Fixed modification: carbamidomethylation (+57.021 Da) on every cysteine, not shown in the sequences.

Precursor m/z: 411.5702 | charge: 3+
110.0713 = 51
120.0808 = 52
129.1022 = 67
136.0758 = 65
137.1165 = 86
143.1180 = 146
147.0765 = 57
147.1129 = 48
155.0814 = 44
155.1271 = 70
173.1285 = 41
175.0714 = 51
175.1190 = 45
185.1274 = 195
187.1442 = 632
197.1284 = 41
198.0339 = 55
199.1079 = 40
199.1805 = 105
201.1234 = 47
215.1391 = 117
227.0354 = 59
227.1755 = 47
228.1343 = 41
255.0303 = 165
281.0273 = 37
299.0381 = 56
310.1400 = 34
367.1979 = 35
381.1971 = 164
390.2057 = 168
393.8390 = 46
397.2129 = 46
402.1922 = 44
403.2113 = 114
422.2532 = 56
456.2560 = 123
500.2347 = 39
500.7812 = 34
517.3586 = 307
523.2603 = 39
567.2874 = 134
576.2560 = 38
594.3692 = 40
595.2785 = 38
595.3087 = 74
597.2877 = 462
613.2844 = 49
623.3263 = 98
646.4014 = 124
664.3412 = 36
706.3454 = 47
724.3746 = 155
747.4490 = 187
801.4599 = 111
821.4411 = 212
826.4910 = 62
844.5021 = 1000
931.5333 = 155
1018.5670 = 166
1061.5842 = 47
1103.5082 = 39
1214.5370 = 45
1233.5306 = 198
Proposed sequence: TLSSPTEPVK(+8)R(+10) (prob. 99%)
Mods: a heavy SILAC label on K10 and a heavy SILAC label on R11
Monoisotopic mass: 1231.6891 Da
Matched intensity: 45%
Backbone bonds with an ion: 7 of 10
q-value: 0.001
Source protein: Proteasome subunit beta type-10 (PSMB10, P40306)
Protein positions: 227-237
Organism: Homo sapiens
Annotated peaks: 147.0765 (int. SS-28); 173.1285 (int. LS-28); 175.0714 (int. SS); 185.1274 (y1); 187.1442 (a2); 197.1284 (b2-18); 199.1079 (int. PT); 201.1234 (int. LS); 215.1391 (b2); 500.7812 (y9-18^2); 517.3586 (y4); 646.4014 (y5); 747.4490 (y6); 826.4910 (y7-18); 844.5021 (y7); 931.5333 (y8); 1018.5670 (y9)

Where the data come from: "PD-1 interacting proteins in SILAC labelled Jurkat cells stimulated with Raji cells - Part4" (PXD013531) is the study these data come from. Sample from Homo sapiens. Sample details: strain: Jurkat T cells with heavy-labelled Raji B cells; material: PD-1-OST affinity-purified complexes from cell lysate; extract: Strep-Tactin affinity purification. The peptides result from digestion with trypsin. MS instrument: Orbitrap Fusion Lumos. Processing: isotope clusters collapsed and converted to charge 1; other peaks left as measured.